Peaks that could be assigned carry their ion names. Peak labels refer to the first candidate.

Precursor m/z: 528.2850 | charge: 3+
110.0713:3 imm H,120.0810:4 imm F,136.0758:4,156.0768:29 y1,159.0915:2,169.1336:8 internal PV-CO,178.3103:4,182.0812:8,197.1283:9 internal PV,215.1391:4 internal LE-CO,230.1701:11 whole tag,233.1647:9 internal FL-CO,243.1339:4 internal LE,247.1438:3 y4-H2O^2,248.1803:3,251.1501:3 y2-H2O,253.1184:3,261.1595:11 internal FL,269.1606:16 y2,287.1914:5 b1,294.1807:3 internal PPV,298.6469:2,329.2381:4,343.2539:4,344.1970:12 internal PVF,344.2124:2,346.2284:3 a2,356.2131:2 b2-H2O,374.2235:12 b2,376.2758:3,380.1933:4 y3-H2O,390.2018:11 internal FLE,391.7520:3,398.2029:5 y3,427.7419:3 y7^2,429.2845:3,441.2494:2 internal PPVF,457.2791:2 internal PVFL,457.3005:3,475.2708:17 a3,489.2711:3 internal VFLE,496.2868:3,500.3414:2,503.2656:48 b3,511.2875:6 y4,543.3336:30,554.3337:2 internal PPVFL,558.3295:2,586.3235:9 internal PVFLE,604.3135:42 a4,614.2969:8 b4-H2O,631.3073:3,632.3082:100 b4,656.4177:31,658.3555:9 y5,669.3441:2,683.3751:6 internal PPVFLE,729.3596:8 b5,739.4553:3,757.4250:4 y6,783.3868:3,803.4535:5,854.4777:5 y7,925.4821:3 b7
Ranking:
1. (+229.16)-GSEEPPVFLEIH 90%
Formula: C70[13C]4H112N15[15N]O22
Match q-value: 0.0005
Organism: Mus musculus
Order not shown by the fragments: none

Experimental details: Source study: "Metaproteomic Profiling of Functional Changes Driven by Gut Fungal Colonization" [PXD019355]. Sample source (organism): Mus musculus. Gnotobiotic mice were colonized with a bacterial consortium, a fungal consortium, both, or kept germ-free to study how gut fungi change the host proteome. Jejunal tissue was analysed with TMT 6-plex labelling, with several samples mixed in each run. The sample: material: jejunal tissue. Proteolytic enzyme: trypsin. Spectra from Orbitrap Fusion Lumos, fragmentation method HCD.